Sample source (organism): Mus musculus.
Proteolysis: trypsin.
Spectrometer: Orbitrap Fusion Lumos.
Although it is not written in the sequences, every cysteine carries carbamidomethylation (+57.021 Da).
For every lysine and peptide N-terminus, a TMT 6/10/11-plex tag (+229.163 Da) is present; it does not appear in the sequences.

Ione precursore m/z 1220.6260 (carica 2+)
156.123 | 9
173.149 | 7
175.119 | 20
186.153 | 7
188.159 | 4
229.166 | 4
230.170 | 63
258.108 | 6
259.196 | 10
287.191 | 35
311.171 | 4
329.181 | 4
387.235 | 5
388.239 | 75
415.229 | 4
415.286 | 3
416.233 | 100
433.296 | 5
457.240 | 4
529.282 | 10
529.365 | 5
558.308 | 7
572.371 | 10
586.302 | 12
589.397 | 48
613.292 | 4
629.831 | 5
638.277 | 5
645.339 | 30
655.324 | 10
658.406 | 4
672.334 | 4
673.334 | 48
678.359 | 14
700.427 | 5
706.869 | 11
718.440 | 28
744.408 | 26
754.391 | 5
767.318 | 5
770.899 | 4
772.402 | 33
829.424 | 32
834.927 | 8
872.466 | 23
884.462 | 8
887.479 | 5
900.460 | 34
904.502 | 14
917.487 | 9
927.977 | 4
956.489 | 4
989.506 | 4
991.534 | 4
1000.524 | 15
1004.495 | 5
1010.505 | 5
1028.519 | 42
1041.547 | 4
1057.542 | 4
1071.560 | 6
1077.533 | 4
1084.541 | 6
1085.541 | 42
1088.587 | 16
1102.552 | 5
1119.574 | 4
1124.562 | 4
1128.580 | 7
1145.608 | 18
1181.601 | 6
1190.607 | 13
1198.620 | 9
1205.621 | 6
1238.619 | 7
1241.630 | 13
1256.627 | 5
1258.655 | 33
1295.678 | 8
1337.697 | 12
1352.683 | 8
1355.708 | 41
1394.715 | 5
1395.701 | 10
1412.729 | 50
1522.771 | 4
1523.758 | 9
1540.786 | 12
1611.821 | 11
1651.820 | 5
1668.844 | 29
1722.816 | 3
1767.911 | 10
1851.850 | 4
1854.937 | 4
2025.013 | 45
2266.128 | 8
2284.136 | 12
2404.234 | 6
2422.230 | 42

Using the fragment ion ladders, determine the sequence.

Since the precursor at m/z 1220.6260 has charge 2+, its neutral mass is 2439.237 Da.

Stepping through the y ions from the C-terminus, beginning from water plus a proton (19.018):
y1 175.119: +156.101 = R
y3 589.397: +414.278 = a gap that could be G + K(+229.16)
y4 718.440: +129.043 = E
y(n) 904.502: +186.062 = a gap that could be W, or A + D, or E + G
y(n) 991.534: +87.032 = S
y(n) 1088.587: +97.053 = P
y(n) 1145.608: +57.021 = G
y(n) 1258.655: +113.047 = P(+15.99)
y(n) 1355.708: +97.053 = P
y(n) 1412.729: +57.021 = G
y(n) 1540.786: +128.057 = Q
y(n) 1611.821: +71.035 = A
y(n) 1668.844: +57.023 = G
y(n) 1767.911: +99.067 = V
y(n) 1854.937: +87.026 = S
y(n) 2025.013: +170.076 = a stretch of undetermined residues
Taking the last y ion from MH+ leaves 415.23 = a gap that could be W, or A + D, or E + G, after taking off the terminal +229.16

b series | from N-terminus | start H+ (1.007):
b1 287.191: +286.184 = G with the terminal +229.16
b2 416.233: +129.042 = E
b3 529.282: +113.049 = P(+15.99)
b4 586.302: +57.020 = G
b5 673.334: +87.032 = S
b6 772.402: +99.068 = V
b7 829.424: +57.022 = G
b8 900.460: +71.036 = A
b9 1028.519: +128.059 = Q
b10 1085.541: +57.022 = G
b(n) 1722.816: +637.275 = a stretch of undetermined residues
b(n) 1851.850: +129.034 = E
b(n) 2266.128: +414.278 = a gap that could be G + K(+229.16)
Interval from the last b ion to the full peptide (MH+ less H2O): 156.11 = R

Combined: GEP[Oxidation]GSVGAQGPP[Oxidation]GPS[186.062 Da]E[414.278 Da]R. These steps give only the mass of each gap.

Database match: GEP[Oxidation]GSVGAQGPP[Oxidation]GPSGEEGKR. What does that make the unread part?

The gap of 186.062 is GE, calculated 186.064.
The gap of 414.278 is GK[TMT6plex], calculated 414.279.
Whole peptide: calculated 2439.240 Da, measured 2439.237.

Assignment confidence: 90%
Fragment ions: {"y1": 175.119, "y3": 589.397, "y4": 718.440, "y6": 904.502, "y7": 991.534, "y8": 1088.587, "y9": 1145.608, "y10": 1258.655, "y10++": 629.831, "y11": 1355.708, "y11++": 678.359, "y12": 1412.729, "y12++": 706.869, "y13": 1540.786, "y13++": 770.899, "y14": 1611.821, "y15": 1668.844, "y15++": 834.927, "y16": 1767.911, "y16++": 884.462, "y17": 1854.937, "y17++": 927.977, "y18++": 956.489, "y19": 2025.013, "y20++": 1077.533, "b1": 287.191, "b2": 416.233, "b3": 529.282, "b4": 586.302, "b5": 673.334, "b6": 772.402, "b7": 829.424, "b8": 900.460, "b9": 1028.519, "b10": 1085.541, "b17": 1722.816, "b18": 1851.850, "b20": 2266.128, "y3-NH3": 572.371, "y4-H2O": 700.427, "y6-NH3": 887.479, "y8-NH3": 1071.560, "y9-NH3": 1128.580, "y10-NH3": 1241.630, "y11-H2O": 1337.697, "y12-H2O": 1394.715, "y12-NH3": 1395.701, "y13-H2O": 1522.771, "y13-NH3": 1523.758, "y15-NH3": 1651.820, "y19-NH3++": 1004.495, "b5-H2O": 655.324, "b6-H2O": 754.391, "b9-H2O": 1010.505, "b20-H2O++": 1124.562, "a1": 259.196, "a2": 388.239, "a4": 558.308, "a5": 645.339, "a6": 744.408, "a8": 872.466, "a9": 1000.524, "a10": 1057.542, "int. P[Oxidation]GS": 258.108, "int. GK": 415.286, "whole tag": 230.170}